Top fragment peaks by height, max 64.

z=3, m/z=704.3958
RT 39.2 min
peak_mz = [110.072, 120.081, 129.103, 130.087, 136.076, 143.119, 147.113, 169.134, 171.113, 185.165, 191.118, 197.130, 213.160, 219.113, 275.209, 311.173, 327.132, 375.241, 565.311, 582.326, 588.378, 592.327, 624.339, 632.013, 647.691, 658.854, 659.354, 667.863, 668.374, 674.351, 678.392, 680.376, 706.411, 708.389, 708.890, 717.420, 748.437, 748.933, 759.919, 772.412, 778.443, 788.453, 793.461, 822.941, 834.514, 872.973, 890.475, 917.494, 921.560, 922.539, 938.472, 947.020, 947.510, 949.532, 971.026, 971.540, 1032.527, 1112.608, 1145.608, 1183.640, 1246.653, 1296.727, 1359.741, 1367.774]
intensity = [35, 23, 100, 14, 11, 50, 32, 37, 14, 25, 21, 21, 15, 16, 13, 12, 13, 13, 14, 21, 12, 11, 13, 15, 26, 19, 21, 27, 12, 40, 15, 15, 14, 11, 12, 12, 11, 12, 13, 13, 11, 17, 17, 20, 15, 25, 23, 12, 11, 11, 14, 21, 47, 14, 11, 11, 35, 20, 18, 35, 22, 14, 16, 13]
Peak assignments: 129.103 y1-H2O, 130.087 y1-NH3, 143.119 a2, 147.113 y1, 171.113 b2, 275.209 y2, 311.173 PVN internal, 582.326 b6, 588.378 y5, 647.691 y18^3+, 680.376 y12^2+, 717.420 y6, 788.453 y7, 872.973 y16^2+, 917.494 y8, 949.532 b10-NH3, 971.026 y18^2+, 1032.527 y9, 1145.608 y10, 1246.653 y11, 1359.741 y12
Best hit: GLPVNTGILTLDEAEAELKK (secure, 99%)
Mods: none | Calculated monoisotopic mass: 2110.1522 Da | Error: +6.4 ppm | Intensity explained: 38% | Backbone bonds with an ion: 13 of 19 | Order not fixed by the main ion series: G1-L2, P3-V4, N5-T6, G7-I8, A16-L18

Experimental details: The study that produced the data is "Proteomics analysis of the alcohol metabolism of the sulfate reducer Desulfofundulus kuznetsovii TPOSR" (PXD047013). The biological source of the sample is Desulfofundulus sp. TPOSR. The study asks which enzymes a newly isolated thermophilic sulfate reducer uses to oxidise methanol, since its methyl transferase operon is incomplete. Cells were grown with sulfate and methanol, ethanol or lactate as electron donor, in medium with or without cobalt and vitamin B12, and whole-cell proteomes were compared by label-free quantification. Sample details: strain: TPOSR (DSM 110707); genome: GCF_011393055.1; material: cells; treatment: lactate (20 mM) as electron donor; time: mid-exponential phase. Protease for the digest: trypsin. Recorded with HCD fragmentation (instrument: Orbitrap Exploris 480).